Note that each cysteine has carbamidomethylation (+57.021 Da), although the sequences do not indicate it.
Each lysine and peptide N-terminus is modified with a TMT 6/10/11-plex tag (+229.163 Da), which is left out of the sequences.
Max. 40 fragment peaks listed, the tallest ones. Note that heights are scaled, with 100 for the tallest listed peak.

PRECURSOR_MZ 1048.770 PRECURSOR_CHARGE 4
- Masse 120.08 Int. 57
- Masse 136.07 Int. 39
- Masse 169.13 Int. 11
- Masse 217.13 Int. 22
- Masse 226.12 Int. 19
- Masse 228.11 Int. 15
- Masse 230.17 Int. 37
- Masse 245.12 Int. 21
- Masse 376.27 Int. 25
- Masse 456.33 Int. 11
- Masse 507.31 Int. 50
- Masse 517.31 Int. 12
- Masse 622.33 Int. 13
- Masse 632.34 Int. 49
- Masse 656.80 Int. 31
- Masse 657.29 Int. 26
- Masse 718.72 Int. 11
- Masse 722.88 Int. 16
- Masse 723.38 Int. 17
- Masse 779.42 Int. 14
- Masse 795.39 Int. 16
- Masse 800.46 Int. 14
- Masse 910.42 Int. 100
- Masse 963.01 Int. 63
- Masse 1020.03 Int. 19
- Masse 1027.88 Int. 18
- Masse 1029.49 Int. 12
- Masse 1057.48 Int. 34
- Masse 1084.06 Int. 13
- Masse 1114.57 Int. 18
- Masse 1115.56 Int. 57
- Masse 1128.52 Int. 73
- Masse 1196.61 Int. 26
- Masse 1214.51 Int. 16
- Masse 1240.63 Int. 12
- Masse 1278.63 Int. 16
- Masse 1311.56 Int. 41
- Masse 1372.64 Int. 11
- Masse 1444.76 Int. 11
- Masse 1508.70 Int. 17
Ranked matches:
1. SVTDYDFAPFLNNSPQQNPAAQLPARQQEIDMK: 99%
Modified residues: only the fixed ones
Formula: C179[13C]8H289N47[15N]2O58S
Calculated monoisotopic mass: 4191.1101 Da
Matched intensity: 71%
Cleavages seen: 16 of 32
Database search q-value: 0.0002
Protein: Unconventional myosin-VI (Myo6, Q64331)
Precursor neutral mass: 4191.051 Da
Ion assignments: [(376.27, "y1 +K"), (507.31, "y2 +M"), (622.33, "y3 +D"), (1444.76, "y10"), (722.88, "y10++"), (779.42, "y11++ +L"), (963.01, "y15++"), (1020.03, "y16++ +N"), (1084.06, "y17++ +Q"), (1196.61, "y19++ +PQ"), (517.31, "b3 +SVT"), (632.34, "b4 +D"), (795.39, "b5 +Y"), (910.42, "b6 +D"), (1057.48, "b7 +F"), (1128.52, "b8 +A"), (1372.64, "b10 +PF"), (1029.49, "a7"), (217.13, "internal PF-CO"), (226.12, "internal PQ"), (245.12, "internal PF"), (120.08, "imm F"), (136.07, "imm Y"), (230.17, "tag ion"), (723.38, "y10++ isotope")]

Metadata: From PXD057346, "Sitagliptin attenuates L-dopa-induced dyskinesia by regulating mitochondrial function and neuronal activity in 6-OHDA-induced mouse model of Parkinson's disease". The sample derives from Mus musculus. Sample details: run type: fraction series; material: striatum; mixed conditions: vehicle + L-dopa and sitagliptin + L-dopa; fraction: fraction 05. Cleaved with trypsin. Instrument = Orbitrap Exploris 240; fragmentation = HCD.